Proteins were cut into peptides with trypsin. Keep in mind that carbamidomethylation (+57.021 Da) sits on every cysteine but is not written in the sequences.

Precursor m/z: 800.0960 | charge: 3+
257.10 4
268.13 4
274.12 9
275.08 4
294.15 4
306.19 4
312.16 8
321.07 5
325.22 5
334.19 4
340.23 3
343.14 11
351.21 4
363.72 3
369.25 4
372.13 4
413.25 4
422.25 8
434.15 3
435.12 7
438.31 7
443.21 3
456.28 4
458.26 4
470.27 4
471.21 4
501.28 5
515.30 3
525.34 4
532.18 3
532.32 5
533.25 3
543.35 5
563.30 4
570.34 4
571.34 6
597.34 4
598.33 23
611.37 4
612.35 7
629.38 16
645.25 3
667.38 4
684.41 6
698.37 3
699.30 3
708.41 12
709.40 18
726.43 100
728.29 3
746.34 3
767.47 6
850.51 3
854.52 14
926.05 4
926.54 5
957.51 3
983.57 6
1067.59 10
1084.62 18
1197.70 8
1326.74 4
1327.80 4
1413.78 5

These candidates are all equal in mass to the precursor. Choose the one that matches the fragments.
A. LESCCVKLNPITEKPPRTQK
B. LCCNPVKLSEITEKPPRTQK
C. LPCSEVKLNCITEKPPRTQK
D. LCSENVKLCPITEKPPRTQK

Answer: B

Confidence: secure, 99%
Peak labels: b2+ = 274.12, int. CN = 275.08, int. CC = 321.07, int. PVK = 325.22, y6++ = 363.72, int. CNP = 372.13, b3+ = 434.15, int. CCN = 435.12, int. KLSE = 458.26, y4+ = 532.32, y5-H2O+ = 611.37, y5-NH3+ = 612.35, y5+ = 629.38, b5+ = 645.25, y6-H2O+ = 708.41, y6-NH3+ = 709.40, y6+ = 726.43, y7+ = 854.52, y16++ = 926.05, y8+ = 983.57, y9-NH3+ = 1067.59, y9+ = 1084.62, y10+ = 1197.70, y11+ = 1326.74, y12+ = 1413.78